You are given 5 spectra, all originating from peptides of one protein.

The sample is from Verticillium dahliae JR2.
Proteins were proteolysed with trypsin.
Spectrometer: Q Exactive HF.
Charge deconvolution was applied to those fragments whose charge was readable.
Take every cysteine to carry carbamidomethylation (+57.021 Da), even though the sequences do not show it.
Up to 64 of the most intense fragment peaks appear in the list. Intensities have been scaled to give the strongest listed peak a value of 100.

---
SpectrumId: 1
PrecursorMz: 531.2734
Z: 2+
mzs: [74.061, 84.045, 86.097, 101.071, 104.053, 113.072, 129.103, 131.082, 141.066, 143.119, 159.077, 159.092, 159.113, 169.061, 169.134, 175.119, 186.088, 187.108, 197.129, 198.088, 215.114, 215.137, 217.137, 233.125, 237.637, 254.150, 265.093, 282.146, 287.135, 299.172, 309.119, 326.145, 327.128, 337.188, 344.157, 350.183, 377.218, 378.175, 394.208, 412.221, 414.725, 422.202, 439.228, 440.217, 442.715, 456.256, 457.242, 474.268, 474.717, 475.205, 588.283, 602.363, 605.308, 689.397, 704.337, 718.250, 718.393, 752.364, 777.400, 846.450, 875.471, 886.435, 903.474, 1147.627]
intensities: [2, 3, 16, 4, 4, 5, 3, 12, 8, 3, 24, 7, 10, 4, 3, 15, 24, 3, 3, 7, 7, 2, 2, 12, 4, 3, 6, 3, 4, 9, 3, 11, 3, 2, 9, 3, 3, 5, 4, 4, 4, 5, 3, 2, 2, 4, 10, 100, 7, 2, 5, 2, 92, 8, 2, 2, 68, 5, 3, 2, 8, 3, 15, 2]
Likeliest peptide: GTGQIMPTTR (confidence 99%)
Interpreted peaks:
474.268 y4+
605.308 y5+
718.393 y6+
159.077 b2+
186.088 int. GQ
86.097 immonium L/I
175.119 y1+
903.474 y8+
131.082 a2+
326.145 b4-H2O+
457.242 b5+
344.157 b4+
299.172 int. GQI
141.066 b2-H2O+
198.088 b3-H2O+
588.283 b6+
287.135 int. TGQ
101.071 immonium Q
414.725 y7-H2O++
104.053 immonium M
456.256 y4-H2O+
84.045 immonium Q-NH3
439.228 b5-H2O+
327.128 b4-NH3+
377.218 y3+
846.450 y7+
74.061 immonium T
440.217 b5-NH3+

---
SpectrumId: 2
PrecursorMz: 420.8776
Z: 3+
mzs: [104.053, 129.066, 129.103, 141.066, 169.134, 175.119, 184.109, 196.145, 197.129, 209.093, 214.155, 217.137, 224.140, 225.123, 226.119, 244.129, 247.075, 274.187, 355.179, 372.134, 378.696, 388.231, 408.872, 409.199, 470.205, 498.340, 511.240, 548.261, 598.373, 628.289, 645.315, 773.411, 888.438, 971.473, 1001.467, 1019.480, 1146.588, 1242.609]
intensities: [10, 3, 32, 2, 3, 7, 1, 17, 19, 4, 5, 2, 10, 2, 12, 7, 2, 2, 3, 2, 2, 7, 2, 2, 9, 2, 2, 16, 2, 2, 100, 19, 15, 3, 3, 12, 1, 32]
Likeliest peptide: QLMDKPCNVR (confidence 99%)
Interpreted peaks:
645.315 y5+
773.411 y6+
548.261 y4+
888.438 y7+
1019.480 y8+
104.053 immonium M
224.140 b2-H2O+
470.205 b4-H2O+
388.231 y3+
175.119 y1+
244.129 int. DK
214.155 a2+
1001.467 y8-H2O+
355.179 b3-H2O+
628.289 y5-NH3+
247.075 int. MD
274.187 y2+
225.123 b2-NH3+
378.696 y6-NH3++
372.134 int. PCN

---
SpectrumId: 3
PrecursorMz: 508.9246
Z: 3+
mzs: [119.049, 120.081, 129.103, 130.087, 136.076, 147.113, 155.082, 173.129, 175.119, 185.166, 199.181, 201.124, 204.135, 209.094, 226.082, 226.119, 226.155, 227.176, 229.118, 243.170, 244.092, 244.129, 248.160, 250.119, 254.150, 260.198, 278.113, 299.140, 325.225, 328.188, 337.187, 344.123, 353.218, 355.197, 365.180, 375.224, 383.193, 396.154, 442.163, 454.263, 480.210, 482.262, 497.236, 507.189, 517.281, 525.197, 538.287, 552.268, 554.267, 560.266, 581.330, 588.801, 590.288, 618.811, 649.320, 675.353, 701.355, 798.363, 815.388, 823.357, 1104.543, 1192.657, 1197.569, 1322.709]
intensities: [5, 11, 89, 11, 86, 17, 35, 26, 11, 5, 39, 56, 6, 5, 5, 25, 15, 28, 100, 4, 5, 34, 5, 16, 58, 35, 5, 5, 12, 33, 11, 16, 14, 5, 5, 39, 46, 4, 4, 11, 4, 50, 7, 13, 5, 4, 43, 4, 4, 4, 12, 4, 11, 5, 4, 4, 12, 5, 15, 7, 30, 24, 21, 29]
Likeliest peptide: VEVPGVENYYDKL (confidence 99%)
Interpreted peaks:
229.118 b2+
136.076 immonium Y
254.150 int. VPG
201.124 a2+
482.262 b5+
383.193 int. EVPG
538.287 y4+
375.224 y3+
260.198 y2+
155.082 int. PG
244.129 int. DK
328.188 b3+
1197.569 y10+
250.119 int. NY-CO
815.388 y6+
353.218 int. VPGV
581.330 b6+
701.355 y5+
454.263 a5+
590.288 y10-H2O++
497.236 int. PGVEN
226.082 int. EN-H2O
278.113 int. NY
244.092 int. EN
798.363 y6-NH3+
442.163 int. YYD
243.170 y2-NH3+

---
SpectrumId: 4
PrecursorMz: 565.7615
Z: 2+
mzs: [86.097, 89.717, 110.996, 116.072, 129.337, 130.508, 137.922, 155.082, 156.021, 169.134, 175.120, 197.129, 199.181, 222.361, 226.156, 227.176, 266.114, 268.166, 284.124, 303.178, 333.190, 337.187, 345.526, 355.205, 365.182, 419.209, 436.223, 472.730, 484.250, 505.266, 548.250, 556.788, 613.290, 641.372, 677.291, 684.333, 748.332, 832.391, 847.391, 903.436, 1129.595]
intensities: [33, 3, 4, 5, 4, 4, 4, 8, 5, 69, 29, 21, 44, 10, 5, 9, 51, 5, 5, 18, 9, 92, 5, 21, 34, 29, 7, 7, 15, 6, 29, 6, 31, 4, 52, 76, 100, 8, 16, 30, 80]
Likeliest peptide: EGPVAEEPM(+15.99)R (confidence 99%)
Interpreted peaks:
748.332 y6+
684.333 y6-CH4SO+
677.291 y5+
266.114 b3-H2O+
365.182 b4-H2O+
613.290 y5-CH4SO+
419.209 y3+
175.120 y1+
548.250 y4+
847.391 y7+
484.250 y4-CH4SO+
436.223 b5-H2O+
472.730 y8++
284.124 b3+
268.166 int. PVA

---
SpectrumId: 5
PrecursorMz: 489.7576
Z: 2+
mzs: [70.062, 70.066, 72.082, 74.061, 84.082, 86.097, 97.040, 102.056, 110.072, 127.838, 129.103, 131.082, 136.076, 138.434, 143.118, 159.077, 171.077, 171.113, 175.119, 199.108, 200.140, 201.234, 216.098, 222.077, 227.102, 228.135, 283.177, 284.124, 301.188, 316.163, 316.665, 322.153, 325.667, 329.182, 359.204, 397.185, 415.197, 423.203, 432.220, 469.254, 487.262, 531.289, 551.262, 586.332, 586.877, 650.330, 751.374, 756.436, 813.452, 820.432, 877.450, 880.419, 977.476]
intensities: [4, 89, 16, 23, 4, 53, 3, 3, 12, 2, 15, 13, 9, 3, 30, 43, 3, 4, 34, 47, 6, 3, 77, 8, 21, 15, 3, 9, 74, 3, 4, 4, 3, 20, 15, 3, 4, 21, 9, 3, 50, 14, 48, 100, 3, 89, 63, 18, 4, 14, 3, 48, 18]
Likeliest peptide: TGGIVQTM(+15.99)R (confidence 99%)
Interpreted peaks:
586.332 y5-CH4SO+
650.330 y5+
216.098 b3+
301.188 a4+
86.097 immonium L/I
487.262 y4-CH4SO+
551.262 y4+
159.077 b2+
175.119 y1+
74.061 a1+
423.203 y3+
329.182 b4+
756.436 y7-CH4SO+
72.082 immonium V
359.204 y3-CH4SO+
228.135 int. GGI
820.432 y7+
131.082 a2+
316.665 y5-H2O++
322.153 y2+
877.450 y8+
325.667 y5++

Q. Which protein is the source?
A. Elongation factor 2 (BJF96_g2398, A0A2J8CTE7).

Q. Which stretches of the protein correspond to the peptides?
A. QLMDKPCNVR (11-20), EGPVAEEPMR (674-683), GTGQIMPTTR (702-711), TGGIVQTMR (817-825), VEVPGVENYYDKL (832-844).

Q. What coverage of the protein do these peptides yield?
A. In residues: 52 of 844, or 6%.